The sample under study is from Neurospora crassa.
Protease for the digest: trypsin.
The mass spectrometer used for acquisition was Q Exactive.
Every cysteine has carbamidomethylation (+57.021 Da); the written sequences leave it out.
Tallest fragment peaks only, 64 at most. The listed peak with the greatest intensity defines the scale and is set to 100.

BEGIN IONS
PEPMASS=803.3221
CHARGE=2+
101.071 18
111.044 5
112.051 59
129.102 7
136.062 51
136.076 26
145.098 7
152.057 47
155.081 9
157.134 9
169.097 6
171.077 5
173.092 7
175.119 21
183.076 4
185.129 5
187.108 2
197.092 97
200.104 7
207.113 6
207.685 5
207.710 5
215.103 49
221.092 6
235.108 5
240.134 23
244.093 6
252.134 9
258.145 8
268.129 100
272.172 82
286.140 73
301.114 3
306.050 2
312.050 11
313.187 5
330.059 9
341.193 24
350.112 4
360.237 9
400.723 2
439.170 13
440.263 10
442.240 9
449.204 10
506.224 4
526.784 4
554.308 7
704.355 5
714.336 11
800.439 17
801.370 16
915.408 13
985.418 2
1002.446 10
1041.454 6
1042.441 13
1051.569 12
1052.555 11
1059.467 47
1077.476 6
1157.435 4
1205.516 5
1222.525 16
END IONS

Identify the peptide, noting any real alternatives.
[Acetyl]-ATAYGSNSCNVS[Phospho]PR, very high

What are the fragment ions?
268.129: b3-H2O
197.092: b2-H2O
272.172: y2
286.140: b3
215.103: b2
1059.467: y10-H3PO4
136.076: Imm-Y
341.193: y3-H3PO4
175.119: y1
801.370: y7-H3PO4
1222.525: y11-H3PO4
439.170: y3
915.408: y8-H3PO4
714.336: y6-H3PO4
449.204: b4
1002.446: y9-H3PO4
440.263: y4-H3PO4
155.081: int(TA-H2O)
258.145: a3
554.308: y5-H3PO4
173.092: int(TA)
145.098: int(TA-CO)
221.092: int(YG)
207.113: int(AY-CO)
235.108: int(AY)
506.224: b5
1157.435: y10
187.108: a2

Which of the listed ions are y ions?
y1, y2, y3 and y10.

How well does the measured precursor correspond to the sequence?
The calculated m/z equals 803.3218; accordingly, the error equals +0.4 ppm.

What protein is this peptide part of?
C6 finger domain-containing protein (NCU01243, Q7S783), residues 2 to 15.